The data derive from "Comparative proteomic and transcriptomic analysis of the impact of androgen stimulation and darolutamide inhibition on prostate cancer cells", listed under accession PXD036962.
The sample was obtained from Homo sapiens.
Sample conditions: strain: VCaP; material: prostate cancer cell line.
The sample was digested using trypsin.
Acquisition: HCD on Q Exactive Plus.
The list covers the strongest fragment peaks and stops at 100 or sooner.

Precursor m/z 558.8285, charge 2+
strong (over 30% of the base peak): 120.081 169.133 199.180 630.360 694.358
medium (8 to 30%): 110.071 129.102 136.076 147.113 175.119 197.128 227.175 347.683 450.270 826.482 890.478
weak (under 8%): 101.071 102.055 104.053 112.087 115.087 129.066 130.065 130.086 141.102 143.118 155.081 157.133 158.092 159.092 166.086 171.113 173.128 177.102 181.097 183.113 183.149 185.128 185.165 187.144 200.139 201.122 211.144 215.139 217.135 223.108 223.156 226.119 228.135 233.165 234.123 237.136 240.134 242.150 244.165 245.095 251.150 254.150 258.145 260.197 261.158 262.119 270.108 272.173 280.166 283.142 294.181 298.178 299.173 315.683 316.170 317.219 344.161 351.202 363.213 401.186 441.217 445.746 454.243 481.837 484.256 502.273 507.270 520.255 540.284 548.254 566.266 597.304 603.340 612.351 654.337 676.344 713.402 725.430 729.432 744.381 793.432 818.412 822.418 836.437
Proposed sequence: LIPVPM[+15.9949]VGFK (confidence 99%)
Monoisotopic mass: 1115.6413 Da | Mass error: +1.0 ppm | Bond coverage: 8 of 9 | From protein: Nucleoporin p54 (NUP54, Q7Z3B4) | Organism: Homo sapiens | Order not fixed by the main ion series: none
Fragment annotation:
* 147.113 = y1+
* 294.181 = y2+
* 351.202 = y3+
* 450.270 = y4+
* 597.304 = y5+
* 694.358 = y6+
* 347.683 = y6++
* 793.432 = y7+
* 890.478 = y8+
* 445.746 = y8++
* 227.175 = b2+
* 129.102 = y1-H2O+
* 130.086 = y1-NH3+
* 630.360 = y6-CH4SO+
* 315.683 = y6-CH4SO++
* 729.432 = y7-CH4SO+
* 826.482 = y8-CH4SO+
* 199.180 = a2+
* 344.161 = internal VPM[+15.9949]
* 401.186 = internal PM[+15.9949]VG
* 441.217 = internal PVPM[+15.9949]
* 540.284 = internal PVPM[+15.9949]V
* 548.254 = internal PM[+15.9949]VGF
* 104.053 = imm M
* 120.081 = imm F